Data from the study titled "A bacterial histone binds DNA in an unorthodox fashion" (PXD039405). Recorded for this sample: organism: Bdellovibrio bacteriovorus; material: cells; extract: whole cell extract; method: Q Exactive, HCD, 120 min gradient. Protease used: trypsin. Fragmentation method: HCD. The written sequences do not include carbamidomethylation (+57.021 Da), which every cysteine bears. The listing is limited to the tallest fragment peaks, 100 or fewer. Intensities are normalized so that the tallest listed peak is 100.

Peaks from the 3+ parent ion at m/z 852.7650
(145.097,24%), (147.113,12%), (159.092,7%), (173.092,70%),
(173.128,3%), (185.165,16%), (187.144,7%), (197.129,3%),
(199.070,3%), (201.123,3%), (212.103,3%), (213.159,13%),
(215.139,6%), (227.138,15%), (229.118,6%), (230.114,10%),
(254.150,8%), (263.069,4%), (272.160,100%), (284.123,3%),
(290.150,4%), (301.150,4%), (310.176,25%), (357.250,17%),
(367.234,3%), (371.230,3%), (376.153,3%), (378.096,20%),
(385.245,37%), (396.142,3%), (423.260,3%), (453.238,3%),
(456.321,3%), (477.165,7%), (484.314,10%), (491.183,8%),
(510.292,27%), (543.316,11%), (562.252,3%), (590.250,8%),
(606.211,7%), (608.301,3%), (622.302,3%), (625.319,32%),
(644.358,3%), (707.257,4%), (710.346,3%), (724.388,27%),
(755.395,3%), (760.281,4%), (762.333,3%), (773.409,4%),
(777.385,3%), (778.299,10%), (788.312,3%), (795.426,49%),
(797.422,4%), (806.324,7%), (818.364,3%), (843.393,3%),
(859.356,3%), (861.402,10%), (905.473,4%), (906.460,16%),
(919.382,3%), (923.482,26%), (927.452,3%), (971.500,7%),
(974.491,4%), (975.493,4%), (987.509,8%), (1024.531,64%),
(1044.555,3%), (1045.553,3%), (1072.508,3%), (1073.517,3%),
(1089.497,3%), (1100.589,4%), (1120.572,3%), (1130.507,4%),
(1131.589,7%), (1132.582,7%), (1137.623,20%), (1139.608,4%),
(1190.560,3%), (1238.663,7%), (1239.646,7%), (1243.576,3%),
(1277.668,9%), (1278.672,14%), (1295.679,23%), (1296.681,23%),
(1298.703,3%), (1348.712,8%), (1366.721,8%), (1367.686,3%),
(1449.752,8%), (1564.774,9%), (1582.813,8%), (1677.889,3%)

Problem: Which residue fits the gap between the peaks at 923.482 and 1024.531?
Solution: For a gap of 101.049, the match is threonine (T), with residue mass 101.048.

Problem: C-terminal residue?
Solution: Lysine, K.

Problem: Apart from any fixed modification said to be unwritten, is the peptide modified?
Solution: Reportable modification: yes; oxidation on M8.

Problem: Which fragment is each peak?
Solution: {"a2": 145.10, "y1": 147.11, "b2": 173.09, "internal SL-28": 173.13, "internal VI-28": 185.17, "internal TL-28": 187.14, "internal TL-18": 197.13, "internal SL": 201.12, "internal TQ-18": 212.10, "internal VI": 213.16, "internal TL": 215.14, "internal ID": 229.12, "internal TQ": 230.11, "b3-18": 254.15, "internal DM[+15.9949]": 263.07, "b3": 272.16, "internal TQA": 301.15, "y2": 310.18, "a4": 357.25, "b4-18": 367.23, "internal DM[+15.9949]I": 376.15, "internal DDM[+15.9949]": 378.10, "b4": 385.25, "y3": 423.26, "y8-18^2": 453.24, "a5": 456.32, "internal VDDM[+15.9949]": 477.17, "b5": 484.31, "internal DDM[+15.9949]I": 491.18, "y4": 510.29, "y5": 625.32, "y6": 724.39, "y7": 795.43, "b8-18": 843.39, "b8": 861.40, "y8-18": 905.47, "y8-17": 906.46, "y8": 923.48, "b9": 974.49, "b9 13C": 975.49, "y9": 1024.53, "y10": 1137.62, "b11": 1190.56, "y11": 1238.66, "y12-18": 1277.67, "y12-18 13C": 1278.67, "y12": 1295.68, "y12 13C": 1296.68, "y13-18": 1348.71, "y13": 1366.72, "y14-18": 1449.75, "y15-18": 1564.77}

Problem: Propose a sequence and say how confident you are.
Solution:
#1 TAVIVDDM[+15.9949]IDTAGTLTQAVDSLYK	0.99

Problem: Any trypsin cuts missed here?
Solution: Zero missed sites.